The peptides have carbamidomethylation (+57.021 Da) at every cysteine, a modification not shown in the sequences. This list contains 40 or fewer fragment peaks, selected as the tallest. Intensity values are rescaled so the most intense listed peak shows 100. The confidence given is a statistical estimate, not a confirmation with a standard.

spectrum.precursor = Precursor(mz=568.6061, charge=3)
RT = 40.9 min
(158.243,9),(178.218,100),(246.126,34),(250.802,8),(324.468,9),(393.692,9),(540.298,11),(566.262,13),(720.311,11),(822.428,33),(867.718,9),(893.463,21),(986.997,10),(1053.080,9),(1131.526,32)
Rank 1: CIGK[GG]PGGSLDNSEQK, toss-up
Neutral mass: 1702.796 Da
Annotation: 246.126: y4^2; 1131.526: y11; 566.262: y11^2; 720.311: y6

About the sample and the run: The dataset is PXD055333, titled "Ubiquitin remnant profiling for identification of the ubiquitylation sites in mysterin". The biological material was derived from Homo sapiens. Recorded for this sample: strain: HEK293T; material: cells; genotype: mysterin ATPase mutant (K2426A/K2775A) overexpression; extract: K-ε-GG ubiquitin remnant peptide enrichment. Digested with trypsin. The fragmentation method was HCD, and the measurements were made on Orbitrap Fusion Lumos.